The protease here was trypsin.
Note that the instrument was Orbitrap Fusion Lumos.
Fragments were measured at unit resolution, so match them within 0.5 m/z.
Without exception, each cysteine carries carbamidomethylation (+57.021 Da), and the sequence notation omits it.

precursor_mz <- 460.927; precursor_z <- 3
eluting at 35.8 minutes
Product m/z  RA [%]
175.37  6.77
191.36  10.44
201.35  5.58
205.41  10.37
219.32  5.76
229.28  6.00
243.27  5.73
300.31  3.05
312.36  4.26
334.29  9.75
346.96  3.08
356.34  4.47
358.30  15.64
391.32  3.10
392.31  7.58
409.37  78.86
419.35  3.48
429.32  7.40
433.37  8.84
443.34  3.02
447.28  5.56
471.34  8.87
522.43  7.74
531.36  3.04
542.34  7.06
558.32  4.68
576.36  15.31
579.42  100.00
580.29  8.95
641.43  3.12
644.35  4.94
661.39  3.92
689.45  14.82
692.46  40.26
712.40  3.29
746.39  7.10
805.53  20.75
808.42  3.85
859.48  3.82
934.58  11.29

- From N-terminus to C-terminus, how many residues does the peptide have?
  Residue count: 12.

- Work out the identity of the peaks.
  y5+ (579.42), y3+ (409.37), y6+ (692.46), y7+ (805.53), b5+ (576.36), b6+ (689.45), y8+ (934.58), y3++ (205.41), b3+ (334.29), y5+ M+1 (580.29), y4+ (522.43), y3-NH3+ (392.31), b4-H2O+ (429.32), b2+ (219.32), b4+ (447.28), b5-H2O+ (558.32), y2+ (312.36), b8+ (859.48), a4+ (419.35), y3-H2O+ (391.32), y6++ (346.96)

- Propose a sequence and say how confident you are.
  - FADLELIGIPHR [0.99]

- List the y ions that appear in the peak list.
  y2, y3, y4, y5, y6, y7 and y8.